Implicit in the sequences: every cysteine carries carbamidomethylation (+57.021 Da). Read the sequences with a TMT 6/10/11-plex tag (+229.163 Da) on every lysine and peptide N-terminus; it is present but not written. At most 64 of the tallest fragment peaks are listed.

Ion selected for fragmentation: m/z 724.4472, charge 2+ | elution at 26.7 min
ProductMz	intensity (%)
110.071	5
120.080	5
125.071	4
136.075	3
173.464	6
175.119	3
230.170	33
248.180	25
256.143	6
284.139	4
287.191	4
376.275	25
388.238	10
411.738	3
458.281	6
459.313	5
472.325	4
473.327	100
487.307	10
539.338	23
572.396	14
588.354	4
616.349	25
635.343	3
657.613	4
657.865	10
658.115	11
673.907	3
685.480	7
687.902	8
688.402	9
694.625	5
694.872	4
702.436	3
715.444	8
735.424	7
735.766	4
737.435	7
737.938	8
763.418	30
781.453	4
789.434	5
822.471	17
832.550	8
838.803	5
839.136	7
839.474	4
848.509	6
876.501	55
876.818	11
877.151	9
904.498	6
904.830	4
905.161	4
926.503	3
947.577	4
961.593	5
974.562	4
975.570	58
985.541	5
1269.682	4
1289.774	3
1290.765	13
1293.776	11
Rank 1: GTVEFLVPK 99%
Calculated mass: 1446.8852 Da
Mass error: -3.7 ppm
Matched intensity: 59%
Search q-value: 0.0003
Protein's organism: Chaetomium thermophilum
Neutral mass: 1446.880 Da
Fragment ions:
120.080: F immonium
230.170: cleaved tag
287.191: b1
376.275: y1
388.238: b2
459.313: a3
473.327: y2
487.307: b3
572.396: y3
588.354: a4
616.349: b4
685.480: y4
715.444: prec-H2O²⁺
735.424: a5
763.418: b5
832.550: y5
848.509: a6
876.501: b6
947.577: a7
961.593: y6
975.570: b7

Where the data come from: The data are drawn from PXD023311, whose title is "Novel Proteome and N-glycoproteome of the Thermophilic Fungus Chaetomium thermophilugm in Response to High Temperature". Material from Thermochaetoides thermophila was analysed. Enzymatic digestion was performed using trypsin. The instrument in this experiment was Q Exactive Plus; ions were fragmented by HCD.